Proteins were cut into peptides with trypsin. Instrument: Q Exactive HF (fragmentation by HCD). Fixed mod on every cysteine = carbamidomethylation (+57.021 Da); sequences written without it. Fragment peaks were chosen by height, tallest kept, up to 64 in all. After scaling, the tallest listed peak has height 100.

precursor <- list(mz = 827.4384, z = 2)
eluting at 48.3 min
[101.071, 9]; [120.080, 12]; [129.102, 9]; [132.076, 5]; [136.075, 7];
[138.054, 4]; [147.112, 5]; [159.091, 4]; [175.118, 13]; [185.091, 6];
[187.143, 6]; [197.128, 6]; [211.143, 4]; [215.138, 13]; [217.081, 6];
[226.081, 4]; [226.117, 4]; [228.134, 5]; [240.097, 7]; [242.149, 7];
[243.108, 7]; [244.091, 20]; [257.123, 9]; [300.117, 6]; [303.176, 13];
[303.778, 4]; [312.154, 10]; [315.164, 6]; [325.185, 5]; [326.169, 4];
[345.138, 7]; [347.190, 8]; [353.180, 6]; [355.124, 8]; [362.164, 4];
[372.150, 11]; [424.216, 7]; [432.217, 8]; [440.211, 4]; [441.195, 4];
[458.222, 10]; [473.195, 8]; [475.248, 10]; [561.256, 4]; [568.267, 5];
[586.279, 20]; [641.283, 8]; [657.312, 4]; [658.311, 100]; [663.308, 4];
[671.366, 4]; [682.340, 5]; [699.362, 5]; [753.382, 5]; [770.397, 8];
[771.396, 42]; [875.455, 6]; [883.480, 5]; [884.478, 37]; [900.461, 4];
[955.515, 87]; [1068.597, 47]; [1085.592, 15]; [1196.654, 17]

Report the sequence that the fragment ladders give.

The neutral mass is 1652.862 Da for the 2+ precursor at m/z 827.4384.

y series, C-terminal end first, starting from the mass of water plus a proton (19.018):
y1 175.118: +156.100 = R
y2 303.176: +128.058 = Q
y3 432.217: +129.041 = E
y4 561.256: +129.039 = E
y5 658.311: +97.055 = P
y6 771.396: +113.085 = L/I
y7 884.478: +113.082 = L/I
y8 955.515: +71.037 = A
y9 1068.597: +113.082 = L/I
y10 1196.654: +128.057 = Q
Intact peptide (MH+) less the final y ion: 457.22 = an unresolved gap

b ladder as read from the N-terminus, with a proton (1.007) as the base:
b2 215.138: +214.131 = a gap consistent with L/I + T
b4 458.222: +243.084 = a gap consistent with D + Q, or E + N, or G + W
b5 586.279: +128.057 = Q
b6 699.362: +113.083 = L/I
b7 770.397: +71.035 = A
b8 883.480: +113.083 = L/I

What the steps support is [214.131 Da][243.084 Da]QLALLPEEQR; they leave the rest open. Read L as L or I.

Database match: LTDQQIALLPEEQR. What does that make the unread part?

214.131 Da is LT, whose residues add up to 214.132.
243.084 Da is DQ, whose residues add up to 243.086.
The peptide's calculated mass is 1652.873 Da.

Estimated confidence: 0.99
Ions assigned: immonium Q at 101.071, y1 at 175.118, a2 at 187.143, b2-H2O at 197.128, internal-LP at 211.143, b2 at 215.138, internal-TD at 217.081, internal-QI at 242.149, internal-DQ at 244.091, internal-QQ at 257.123, y2 at 303.176, b3-H2O at 312.154, internal-TDQ at 345.138, internal-DQQ at 372.150, y3 at 432.217, b4-H2O at 440.211, b4-NH3 at 441.195, b4 at 458.222, internal-TDQQ at 473.195, y4 at 561.256, b5-H2O at 568.267, b5 at 586.279, y5-NH3 at 641.283, y5 at 658.311, a6 at 671.366, b6-NH3 at 682.340, b6 at 699.362, b7 at 770.397, y6 at 771.396, b8 at 883.480, y7 at 884.478, y8 at 955.515, y9 at 1068.597, y10 at 1196.654